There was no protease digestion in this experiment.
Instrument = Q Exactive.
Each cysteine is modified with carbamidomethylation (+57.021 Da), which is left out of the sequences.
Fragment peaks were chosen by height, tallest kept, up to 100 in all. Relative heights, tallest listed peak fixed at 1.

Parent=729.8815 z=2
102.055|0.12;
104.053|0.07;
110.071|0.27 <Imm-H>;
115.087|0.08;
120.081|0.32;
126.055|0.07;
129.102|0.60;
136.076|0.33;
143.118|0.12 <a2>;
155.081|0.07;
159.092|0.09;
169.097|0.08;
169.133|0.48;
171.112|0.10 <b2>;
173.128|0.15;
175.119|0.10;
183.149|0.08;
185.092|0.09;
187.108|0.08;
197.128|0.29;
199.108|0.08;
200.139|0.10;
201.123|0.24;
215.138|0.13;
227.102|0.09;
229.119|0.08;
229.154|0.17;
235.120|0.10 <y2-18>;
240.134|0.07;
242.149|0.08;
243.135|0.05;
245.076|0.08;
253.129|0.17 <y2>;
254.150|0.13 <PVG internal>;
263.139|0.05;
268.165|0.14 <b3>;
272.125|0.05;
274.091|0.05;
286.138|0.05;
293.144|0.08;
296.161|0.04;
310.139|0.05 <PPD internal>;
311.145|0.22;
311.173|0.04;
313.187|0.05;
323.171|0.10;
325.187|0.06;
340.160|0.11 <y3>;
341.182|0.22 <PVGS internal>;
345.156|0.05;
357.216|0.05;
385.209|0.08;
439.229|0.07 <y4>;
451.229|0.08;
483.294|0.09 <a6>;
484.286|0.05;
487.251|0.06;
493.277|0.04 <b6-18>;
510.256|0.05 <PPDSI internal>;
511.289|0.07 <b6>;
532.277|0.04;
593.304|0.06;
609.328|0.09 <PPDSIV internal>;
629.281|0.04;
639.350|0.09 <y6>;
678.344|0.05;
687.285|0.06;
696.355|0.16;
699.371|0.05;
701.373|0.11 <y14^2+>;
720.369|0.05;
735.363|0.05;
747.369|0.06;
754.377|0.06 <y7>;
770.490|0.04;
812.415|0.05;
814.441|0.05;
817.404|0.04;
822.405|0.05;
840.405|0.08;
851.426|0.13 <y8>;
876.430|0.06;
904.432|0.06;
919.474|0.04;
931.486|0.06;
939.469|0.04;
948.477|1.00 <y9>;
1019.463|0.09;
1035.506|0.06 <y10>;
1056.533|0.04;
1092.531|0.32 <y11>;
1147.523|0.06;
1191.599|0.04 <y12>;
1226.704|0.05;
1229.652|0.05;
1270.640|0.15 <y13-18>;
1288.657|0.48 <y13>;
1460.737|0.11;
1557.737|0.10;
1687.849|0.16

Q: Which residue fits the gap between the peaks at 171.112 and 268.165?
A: The spacing comes out at 97.053. That corresponds to proline (P), residue mass 97.053.

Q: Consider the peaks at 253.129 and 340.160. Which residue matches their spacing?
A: Difference 87.031, in line with serine (S) (residue mass 87.032).

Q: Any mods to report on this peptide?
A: Negative.

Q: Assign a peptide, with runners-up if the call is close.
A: GLPVGSPPDSIVSPH [firm]

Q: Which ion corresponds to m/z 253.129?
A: m/z 253.129 = y2; the last 2 residues (PH), charge 1+.

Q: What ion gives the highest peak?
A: The m/z 948.477 peak is y9, meaning the last 9 residues (PPDSIVSPH), charge 1+.

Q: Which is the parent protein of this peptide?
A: Utrophin (Utrn, E9Q6R7), residues 3290 to 3304.